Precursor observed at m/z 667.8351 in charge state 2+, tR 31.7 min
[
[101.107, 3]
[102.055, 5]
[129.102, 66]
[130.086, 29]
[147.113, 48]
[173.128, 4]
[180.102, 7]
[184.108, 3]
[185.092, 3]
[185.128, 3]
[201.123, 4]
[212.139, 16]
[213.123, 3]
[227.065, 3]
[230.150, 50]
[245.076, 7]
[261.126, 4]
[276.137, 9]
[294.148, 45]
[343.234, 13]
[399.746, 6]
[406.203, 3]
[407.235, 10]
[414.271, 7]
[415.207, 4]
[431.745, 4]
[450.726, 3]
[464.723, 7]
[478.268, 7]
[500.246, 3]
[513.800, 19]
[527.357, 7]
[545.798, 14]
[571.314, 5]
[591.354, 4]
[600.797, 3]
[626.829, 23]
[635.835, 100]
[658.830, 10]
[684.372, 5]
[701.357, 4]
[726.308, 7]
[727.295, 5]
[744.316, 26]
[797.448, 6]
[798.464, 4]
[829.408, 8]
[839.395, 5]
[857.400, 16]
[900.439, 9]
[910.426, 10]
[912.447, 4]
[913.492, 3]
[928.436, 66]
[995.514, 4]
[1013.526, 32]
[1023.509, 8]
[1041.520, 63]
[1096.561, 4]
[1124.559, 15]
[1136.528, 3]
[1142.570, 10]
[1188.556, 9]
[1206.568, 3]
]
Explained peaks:
mz,ion
101.107,imm K
102.055,a(1)+
129.102,y(1)-H2O+
130.086,y(1)-NH3+
147.113,y(1)+
185.128,internal-IA
227.065,b(2)-H2O+
230.150,y(2)-CH4SO+
245.076,b(2)+
261.126,internal-LM[Oxidation]
276.137,y(2)-H2O+
294.148,y(2)+
343.234,y(3)-CH4SO+
399.746,y(7)-CH4SO++
407.235,y(3)+
414.271,y(4)-CH4SO+
431.745,y(7)++
464.723,b(8)++
478.268,y(4)+
500.246,internal-N[Deamidated]LDR
513.800,y(9)-CH4SO++
527.357,y(5)-CH4SO+
545.798,y(9)++
591.354,y(5)+
635.835,precursor-CH4SO++
658.830,precursor-H2O++
726.308,b(6)-H2O+
727.295,b(6)-NH3+
744.316,b(6)+
829.408,a(7)+
839.395,b(7)-H2O+
857.400,b(7)+
900.439,a(8)+
910.426,b(8)-H2O+
928.436,b(8)+
1013.526,a(9)+
1023.509,b(9)-H2O+
1041.520,b(9)+
1124.559,b(10)-CH4SO+
1188.556,b(10)+
Plausible peptides:
#1 EN[Deamidated]LDRDIALM[Oxidation]K | firm
Mods: deamidation on N2 and oxidation on M10
Calculated mass: 1333.6548 Da
Error: +0.7 ppm
Share of listed intensity explained: 85%
Bond coverage: 7 of 10
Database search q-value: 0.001
From protein: Prothrombin (F2, P00734)
Residues: 457-467
Precursor neutral mass: 1333.656 Da
Stretches of unproven order: E1-N2, L3-D4, R5-D6

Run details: Organism(s): Homo sapiens. Recorded for this sample: material: dental calculus; extract: EDTA demineralization, FASP tryptic digest. Protein digestion was performed with trypsin. Spectra were acquired on Q Exactive HF.